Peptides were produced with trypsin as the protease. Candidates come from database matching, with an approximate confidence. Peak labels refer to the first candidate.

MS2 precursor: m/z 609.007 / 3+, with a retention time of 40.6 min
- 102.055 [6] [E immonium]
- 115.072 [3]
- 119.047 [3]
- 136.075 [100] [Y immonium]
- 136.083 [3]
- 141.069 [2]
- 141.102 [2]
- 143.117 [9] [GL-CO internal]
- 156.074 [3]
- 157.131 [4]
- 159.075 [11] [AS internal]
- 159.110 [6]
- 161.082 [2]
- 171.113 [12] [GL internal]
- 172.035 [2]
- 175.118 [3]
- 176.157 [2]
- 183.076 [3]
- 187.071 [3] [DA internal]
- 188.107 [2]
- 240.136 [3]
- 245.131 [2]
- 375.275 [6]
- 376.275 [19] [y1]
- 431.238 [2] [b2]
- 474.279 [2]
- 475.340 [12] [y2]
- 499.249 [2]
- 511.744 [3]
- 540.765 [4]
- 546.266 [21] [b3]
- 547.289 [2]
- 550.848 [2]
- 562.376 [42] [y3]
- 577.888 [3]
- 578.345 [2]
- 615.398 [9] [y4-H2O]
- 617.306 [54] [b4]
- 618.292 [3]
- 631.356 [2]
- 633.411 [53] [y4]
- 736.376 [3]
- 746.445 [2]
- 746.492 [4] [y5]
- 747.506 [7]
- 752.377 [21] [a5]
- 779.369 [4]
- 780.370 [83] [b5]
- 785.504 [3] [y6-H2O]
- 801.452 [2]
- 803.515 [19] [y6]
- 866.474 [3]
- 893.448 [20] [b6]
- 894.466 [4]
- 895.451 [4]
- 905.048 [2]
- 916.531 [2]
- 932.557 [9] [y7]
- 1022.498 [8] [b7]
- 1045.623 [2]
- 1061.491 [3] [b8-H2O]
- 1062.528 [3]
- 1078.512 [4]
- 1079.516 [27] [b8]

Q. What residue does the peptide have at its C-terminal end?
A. Lysine (K).

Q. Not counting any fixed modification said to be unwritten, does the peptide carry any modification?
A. Yes, it bears a TMT 6/10/11-plex tag on the N-terminus and a TMT 6/10/11-plex tag on K13.

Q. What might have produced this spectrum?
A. [TMT6plex]-SNDAYLEGLASVK[TMT6plex] (0.99)

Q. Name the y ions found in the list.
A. y1, y2, y3, y4, y5, y6 and y7.

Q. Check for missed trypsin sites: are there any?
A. No, none.

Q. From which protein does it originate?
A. NADP-dependent oxidoreductase domain-containing protein (HaLaN_04350, A0A699YR50, Haematococcus lacustris), residues 75 to 87; number of other genes with the same peptide: 1.